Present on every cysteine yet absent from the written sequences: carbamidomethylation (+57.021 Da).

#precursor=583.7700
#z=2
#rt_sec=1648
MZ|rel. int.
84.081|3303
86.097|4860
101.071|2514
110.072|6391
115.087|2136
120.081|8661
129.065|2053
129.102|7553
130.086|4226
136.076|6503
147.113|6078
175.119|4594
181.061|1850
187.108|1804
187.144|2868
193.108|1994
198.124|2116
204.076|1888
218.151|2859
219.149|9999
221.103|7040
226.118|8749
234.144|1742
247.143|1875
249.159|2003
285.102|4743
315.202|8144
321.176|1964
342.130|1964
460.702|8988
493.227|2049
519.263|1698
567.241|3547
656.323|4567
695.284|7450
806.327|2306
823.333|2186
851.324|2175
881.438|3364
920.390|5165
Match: VFPQSDGDSSK, 0.99
PTMs: none
Calculated monoisotopic mass: 1165.5251 Da
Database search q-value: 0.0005
Observed mass: 1165.525 Da
Peptide ends: one end was not made by the enzyme
Residues whose order the peaks leave open: V1-F2, S5-D6, G7-D8
Peak assignments: 147.11 -> y1 +K, 234.14 -> y2 +S, 321.18 -> y3 +S, 493.23 -> y5 +GD, 695.28 -> y7 +SD, 823.33 -> y8 +Q, 920.39 -> y9 +P, 460.70 -> y9^2, 247.14 -> b2 +VF, 129.10 -> y1-H2O, 130.09 -> y1-NH3, 806.33 -> y8-NH3, 219.15 -> a2, 84.08 -> K-NH3 immonium, 101.07 -> Q immonium, 120.08 -> F immonium

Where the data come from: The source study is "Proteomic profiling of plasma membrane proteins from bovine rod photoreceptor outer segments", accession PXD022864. Organisms in this study: Bos taurus and Mus musculus. Sample conditions: material: retina serial section; section number: 3. For digestion, trypsin was used. MS2 spectra: HCD, acquired on Q Exactive HF.